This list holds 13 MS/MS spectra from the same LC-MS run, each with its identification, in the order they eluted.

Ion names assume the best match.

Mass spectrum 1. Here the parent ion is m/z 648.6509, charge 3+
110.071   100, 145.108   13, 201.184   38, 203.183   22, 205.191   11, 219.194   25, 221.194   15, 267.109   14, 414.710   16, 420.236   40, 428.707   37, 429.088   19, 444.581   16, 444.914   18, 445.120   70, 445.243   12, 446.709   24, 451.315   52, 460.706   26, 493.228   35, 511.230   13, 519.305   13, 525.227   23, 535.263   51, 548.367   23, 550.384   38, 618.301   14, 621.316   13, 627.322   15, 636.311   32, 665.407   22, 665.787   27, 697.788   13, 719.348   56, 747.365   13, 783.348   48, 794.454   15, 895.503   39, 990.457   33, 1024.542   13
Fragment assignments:
y1	451.32
y2	550.38
y3	665.41
y4	794.45
y5	895.50
y6	1024.54
b1	420.24
b2	535.26
b3	636.31
b4	783.35
b5(2+)	460.71
b6(2+)	525.23
b9(2+)	697.79
b3-H2O	618.30
b4-CH4SO	719.35
precursor-CH4SO(3+)	627.32
internal-HE	267.11
Imm-H	110.07
Likeliest peptide: [iTRAQ8plex]-DDTM[Oxidation]HETEDVK[iTRAQ8plex] (almost certain)
Bonds covered: 10 of 10

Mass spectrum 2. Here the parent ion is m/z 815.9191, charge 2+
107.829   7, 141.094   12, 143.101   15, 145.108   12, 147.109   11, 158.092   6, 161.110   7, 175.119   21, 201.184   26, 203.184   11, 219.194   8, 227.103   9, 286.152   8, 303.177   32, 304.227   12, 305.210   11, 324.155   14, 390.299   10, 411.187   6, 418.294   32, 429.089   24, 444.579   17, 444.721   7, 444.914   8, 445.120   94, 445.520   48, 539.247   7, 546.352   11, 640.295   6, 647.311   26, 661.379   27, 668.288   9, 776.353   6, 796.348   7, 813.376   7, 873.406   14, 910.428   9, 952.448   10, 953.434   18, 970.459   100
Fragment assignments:
y1	175.12
y2	303.18
y5	647.31
y5(2+)	324.16
y6	776.35
y7	873.41
y8	970.46
b1	418.29
b2	546.35
b3	661.38
y1-NH3	158.09
y2-NH3	286.15
y8-H2O	952.45
y8-NH3	953.43
a1	390.30
internal-PE	227.10
internal-PPES	411.19
internal-PPESQ	539.25
internal-PPESQE	668.29
whole tag	305.21
Likeliest peptide: [iTRAQ8plex]-IQDPPESQEQR (almost certain)
Bonds covered: 8 of 10

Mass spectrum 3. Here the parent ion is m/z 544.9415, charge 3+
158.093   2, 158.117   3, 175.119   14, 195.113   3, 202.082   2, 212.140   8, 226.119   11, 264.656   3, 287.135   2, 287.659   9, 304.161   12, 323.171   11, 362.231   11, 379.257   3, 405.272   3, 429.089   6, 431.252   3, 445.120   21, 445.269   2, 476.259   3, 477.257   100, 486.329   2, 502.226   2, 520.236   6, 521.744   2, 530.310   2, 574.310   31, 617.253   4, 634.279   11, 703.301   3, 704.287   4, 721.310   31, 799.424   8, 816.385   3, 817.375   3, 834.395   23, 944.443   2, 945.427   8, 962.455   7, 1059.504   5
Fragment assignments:
y1	175.12
y2	304.16
y4	520.24
y5	634.28
y6	721.31
y7	834.40
y8	962.46
y9	1059.50
b1	362.23
b2	477.26
b3	574.31
b5	799.42
y1-NH3	158.09
y2-NH3	287.14
y4-H2O	502.23
y5-NH3	617.25
y6-H2O	703.30
y6-NH3	704.29
y7-H2O	816.39
y7-NH3	817.38
y8-H2O	944.44
y8-NH3	945.43
y9-NH3(2+)	521.74
internal-PP	195.11
internal-SN	202.08
internal-PQ	226.12
internal-PPQ	323.17
Likeliest peptide: [iTRAQ8plex]-GDPPQLSNSEER (almost certain)
Bonds covered: 10 of 11

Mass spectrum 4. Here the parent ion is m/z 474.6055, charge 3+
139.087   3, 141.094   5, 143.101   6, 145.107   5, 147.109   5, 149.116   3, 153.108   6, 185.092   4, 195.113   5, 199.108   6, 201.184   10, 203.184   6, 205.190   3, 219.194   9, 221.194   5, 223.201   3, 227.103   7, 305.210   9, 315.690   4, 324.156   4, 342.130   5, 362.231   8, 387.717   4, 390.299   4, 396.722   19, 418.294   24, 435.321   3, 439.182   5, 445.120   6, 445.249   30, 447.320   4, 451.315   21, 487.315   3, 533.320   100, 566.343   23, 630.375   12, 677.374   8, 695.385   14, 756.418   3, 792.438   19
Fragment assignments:
y1	451.32
y2	566.34
y3	695.39
y4	792.44
y4(2+)	396.72
y5(2+)	445.25
b1	418.29
b2	533.32
b3	630.38
y3-H2O	677.37
y4-H2O(2+)	387.72
a1	390.30
internal-PP	195.11
internal-PE-CO	199.11
internal-PE	227.10
internal-PPE	324.16
internal-PED	342.13
internal-DPPE	439.18
whole tag	305.21
Likeliest peptide: [iTRAQ8plex]-LDPPEDK[iTRAQ8plex] (almost certain)
Bonds covered: 6 of 6

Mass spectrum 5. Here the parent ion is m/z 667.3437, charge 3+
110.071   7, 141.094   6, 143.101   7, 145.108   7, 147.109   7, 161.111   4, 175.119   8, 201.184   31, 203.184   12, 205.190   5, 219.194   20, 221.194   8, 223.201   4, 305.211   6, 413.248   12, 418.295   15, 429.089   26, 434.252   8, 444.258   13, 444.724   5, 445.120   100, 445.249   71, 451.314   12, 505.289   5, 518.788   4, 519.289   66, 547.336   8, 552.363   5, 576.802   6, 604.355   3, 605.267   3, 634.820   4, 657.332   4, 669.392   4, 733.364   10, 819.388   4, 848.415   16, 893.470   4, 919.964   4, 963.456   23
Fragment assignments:
y1	451.31
y3	669.39
y4(2+)	413.25
y6(2+)	519.29
y7(2+)	576.80
b1	418.30
b2	547.34
b3	604.36
b6	963.46
whole tag	305.21
Likeliest peptide: [iTRAQ8plex]-LEGEDDPDRSMK[iTRAQ8plex] (almost certain)
Bonds covered: 8 of 11

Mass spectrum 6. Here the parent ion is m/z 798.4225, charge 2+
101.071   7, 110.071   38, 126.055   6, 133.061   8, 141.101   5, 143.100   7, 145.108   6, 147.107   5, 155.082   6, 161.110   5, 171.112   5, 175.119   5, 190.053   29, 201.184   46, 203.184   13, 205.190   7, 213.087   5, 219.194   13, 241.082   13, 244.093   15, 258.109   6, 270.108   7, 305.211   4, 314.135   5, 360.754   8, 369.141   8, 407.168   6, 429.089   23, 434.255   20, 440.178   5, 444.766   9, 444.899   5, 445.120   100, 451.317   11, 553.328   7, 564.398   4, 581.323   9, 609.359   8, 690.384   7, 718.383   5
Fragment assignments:
y1	451.32
y2	564.40
b1	190.05
b2-CH4SO	241.08
b3-CH4SO	369.14
b4-CH4SO	440.18
Imm-Q	101.07
whole tag	305.21
Likeliest peptide: [Acetyl]-M[Oxidation]DQASGLDRLK[iTRAQ8plex] (highly likely)
Bonds covered: 3 of 10

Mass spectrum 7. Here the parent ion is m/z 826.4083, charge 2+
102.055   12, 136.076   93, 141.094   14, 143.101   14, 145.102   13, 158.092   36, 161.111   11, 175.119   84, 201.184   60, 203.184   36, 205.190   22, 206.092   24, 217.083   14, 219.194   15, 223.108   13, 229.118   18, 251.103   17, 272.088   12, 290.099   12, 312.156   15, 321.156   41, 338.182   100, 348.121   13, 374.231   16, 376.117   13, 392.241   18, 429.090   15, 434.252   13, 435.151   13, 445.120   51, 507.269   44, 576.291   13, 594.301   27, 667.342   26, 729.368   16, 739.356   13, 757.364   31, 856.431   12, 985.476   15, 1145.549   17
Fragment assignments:
y1	175.12
y2	338.18
y5	667.34
y9	1145.55
b1	392.24
b2	507.27
b3	594.30
b4	757.36
b5	856.43
b6	985.48
y1-NH3	158.09
y2-NH3	321.16
b3-H2O	576.29
b4-H2O	739.36
a4	729.37
internal-SE	217.08
internal-SY-CO	223.11
internal-VE	229.12
internal-SY	251.10
Imm-E	102.06
Imm-Y	136.08
Likeliest peptide: [iTRAQ8plex]-SDSYVELSEYR (almost certain)
Bonds covered: 8 of 10

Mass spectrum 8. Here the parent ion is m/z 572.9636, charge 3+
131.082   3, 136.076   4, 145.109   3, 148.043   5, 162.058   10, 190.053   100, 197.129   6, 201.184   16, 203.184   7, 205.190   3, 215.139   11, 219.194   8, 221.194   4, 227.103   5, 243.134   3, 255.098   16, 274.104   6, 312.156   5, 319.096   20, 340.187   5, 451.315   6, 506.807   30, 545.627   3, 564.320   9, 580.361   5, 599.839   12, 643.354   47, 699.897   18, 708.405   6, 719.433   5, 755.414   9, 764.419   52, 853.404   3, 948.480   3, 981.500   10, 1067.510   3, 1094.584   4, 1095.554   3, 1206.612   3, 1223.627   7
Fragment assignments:
y1	451.32
y2	580.36
y5(2+)	506.81
y6(2+)	564.32
y7(2+)	599.84
y8(2+)	643.35
y9(2+)	699.90
y10(2+)	764.42
b1	190.05
b2	319.10
y3-NH3	719.43
y10-H2O(2+)	755.41
b2-CH4SO	255.10
a1	162.06
internal-EL-CO	215.14
internal-EL	243.13
internal-SAD	274.10
Imm-Y	136.08
Likeliest peptide: [Acetyl]-M[Oxidation]ELSADYLREK[iTRAQ8plex] (almost certain)
Bonds covered: 8 of 10

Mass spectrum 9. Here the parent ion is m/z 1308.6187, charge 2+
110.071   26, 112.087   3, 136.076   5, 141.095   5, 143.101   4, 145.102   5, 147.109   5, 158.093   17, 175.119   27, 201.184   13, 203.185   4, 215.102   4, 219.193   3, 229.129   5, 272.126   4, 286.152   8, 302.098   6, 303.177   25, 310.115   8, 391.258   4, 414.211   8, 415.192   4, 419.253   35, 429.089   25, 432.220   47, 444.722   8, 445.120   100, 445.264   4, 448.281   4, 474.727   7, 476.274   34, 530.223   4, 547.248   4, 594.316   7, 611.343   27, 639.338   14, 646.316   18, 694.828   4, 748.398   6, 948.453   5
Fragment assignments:
y1	175.12
y3	303.18
y4	432.22
y5	547.25
y6	646.32
b1	419.25
b2	476.27
b3	639.34
b6	948.45
y1-NH3	158.09
y2-NH3	229.13
y3-NH3	286.15
y4-H2O	414.21
y4-NH3	415.19
y5-NH3	530.22
b10-NH3(2+)	694.83
a1	391.26
a2	448.28
a3	611.34
internal-DV	215.10
internal-VGD	272.13
internal-DEG	302.10
internal-HGD	310.12
Imm-H	110.07
Imm-R-NH3	112.09
Imm-Y	136.08
Likeliest peptide: [iTRAQ8plex]-NGYHGDLNETFFVGDVDEGAR (highly likely)
Bonds covered: 9 of 20

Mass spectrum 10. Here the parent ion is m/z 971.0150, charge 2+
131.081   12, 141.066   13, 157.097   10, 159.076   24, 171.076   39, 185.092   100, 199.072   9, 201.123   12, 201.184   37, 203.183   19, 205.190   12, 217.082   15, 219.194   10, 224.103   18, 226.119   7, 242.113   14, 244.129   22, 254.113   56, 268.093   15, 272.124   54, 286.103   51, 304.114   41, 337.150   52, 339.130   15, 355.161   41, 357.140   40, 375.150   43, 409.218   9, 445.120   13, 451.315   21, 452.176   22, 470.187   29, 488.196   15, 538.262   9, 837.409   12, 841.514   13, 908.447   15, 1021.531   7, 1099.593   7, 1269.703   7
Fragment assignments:
y1	451.32
y4	841.51
y6	1099.59
y8	1269.70
b2	185.09
b3	272.12
b5	488.20
b3-H2O	254.11
b4-H2O	355.16
b5-H2O	470.19
a2	157.10
a3	244.13
internal-STD-H2O	286.10
internal-STD	304.11
internal-ASTD	375.15
Likeliest peptide: [Acetyl]-AASTDIAGLEESFRK[iTRAQ8plex] (almost certain)
Bonds covered: 7 of 14

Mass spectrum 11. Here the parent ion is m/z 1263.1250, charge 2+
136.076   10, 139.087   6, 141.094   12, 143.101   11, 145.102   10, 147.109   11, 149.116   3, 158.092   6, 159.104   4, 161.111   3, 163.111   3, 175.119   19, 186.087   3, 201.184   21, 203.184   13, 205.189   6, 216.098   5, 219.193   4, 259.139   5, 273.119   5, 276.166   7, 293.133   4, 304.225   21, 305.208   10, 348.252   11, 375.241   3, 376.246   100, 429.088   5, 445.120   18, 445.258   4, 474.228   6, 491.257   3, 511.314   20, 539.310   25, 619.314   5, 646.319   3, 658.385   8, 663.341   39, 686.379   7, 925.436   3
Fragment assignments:
y1	175.12
y2	276.17
y4	491.26
y6	663.34
y8	925.44
b1	376.25
b2	539.31
b3	686.38
y1-NH3	158.09
y2-NH3	259.14
y4-NH3	474.23
y6-NH3	646.32
a1	348.25
a2	511.31
a3	658.39
internal-GQ	186.09
internal-TN	216.10
internal-SGQ	273.12
Imm-Y	136.08
whole tag	305.21
Likeliest peptide: [iTRAQ8plex]-AYFTEESGQIAVFDATNTTR (highly likely)
Bonds covered: 8 of 19

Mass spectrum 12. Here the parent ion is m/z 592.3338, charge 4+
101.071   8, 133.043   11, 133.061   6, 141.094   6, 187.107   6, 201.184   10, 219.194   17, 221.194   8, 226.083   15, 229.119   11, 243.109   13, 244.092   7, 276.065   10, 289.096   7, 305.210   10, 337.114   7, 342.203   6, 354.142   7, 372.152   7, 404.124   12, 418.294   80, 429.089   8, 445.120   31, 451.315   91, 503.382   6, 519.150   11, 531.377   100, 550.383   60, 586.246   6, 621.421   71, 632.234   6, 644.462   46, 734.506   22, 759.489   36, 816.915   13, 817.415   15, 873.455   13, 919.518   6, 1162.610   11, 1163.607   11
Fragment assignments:
y1	451.32
y2	550.38
y3	621.42
y4	734.51
b1	418.29
b2	531.38
b3	644.46
b4	759.49
b5	919.52
b7	1162.61
a2	503.38
internal-LD	229.12
internal-NQ	243.11
internal-QD	244.09
internal-DC[Carbamidomethyl]	276.07
internal-C[Carbamidomethyl]Q	289.10
internal-LLD	342.20
internal-ENQ-H2O	354.14
internal-ENQ	372.15
internal-DC[Carbamidomethyl]Q	404.12
internal-DC[Carbamidomethyl]QD	519.15
Imm-Q	101.07
Imm-C(cam)	133.04
whole tag	305.21
b7+i	1163.61
Likeliest peptide: [iTRAQ8plex]-LLLDC[Carbamidomethyl]QDVENQLAVK[iTRAQ8plex] (almost certain)
Bonds covered: 10 of 14

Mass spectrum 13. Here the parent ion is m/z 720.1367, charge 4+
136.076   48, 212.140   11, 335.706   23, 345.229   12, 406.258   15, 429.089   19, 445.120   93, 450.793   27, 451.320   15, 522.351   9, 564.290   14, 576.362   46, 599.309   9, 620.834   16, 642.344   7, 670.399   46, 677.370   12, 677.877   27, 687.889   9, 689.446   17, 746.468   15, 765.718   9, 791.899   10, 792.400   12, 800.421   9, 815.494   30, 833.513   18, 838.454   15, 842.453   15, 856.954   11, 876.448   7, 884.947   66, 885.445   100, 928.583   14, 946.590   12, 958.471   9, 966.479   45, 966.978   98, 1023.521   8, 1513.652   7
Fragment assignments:
y5	670.40
y5(2+)	335.71
y7	842.45
y10(2+)	564.29
y11(2+)	620.83
y12(2+)	677.37
y14(2+)	791.90
y16(2+)	884.95
y17(2+)	966.48
b1	406.26
b3	576.36
b4	689.45
b5	746.47
b6	833.51
b7	946.59
y16-NH3(2+)	876.45
b6-H2O	815.49
b7-H2O	928.58
Imm-Y	136.08
y14(2+)+i	792.40
y16(2+)+i	885.45
y17(2+)+i	966.98
Likeliest peptide: [iTRAQ8plex]-TLGLGSLYGENDLLGLDGDPLRER (almost certain)
Bonds covered: 13 of 23

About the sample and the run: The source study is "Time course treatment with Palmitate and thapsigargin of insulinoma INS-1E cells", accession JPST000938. The sample was obtained from Rattus rattus. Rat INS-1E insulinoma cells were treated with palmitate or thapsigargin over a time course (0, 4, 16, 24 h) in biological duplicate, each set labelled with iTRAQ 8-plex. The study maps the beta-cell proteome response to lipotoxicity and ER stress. The sample: material: INS-1E insulinoma cells; strain: INS-1E. Cleavage enzyme: trypsin. Fragmentation by HCD; spectra measured on LTQ Orbitrap Velos.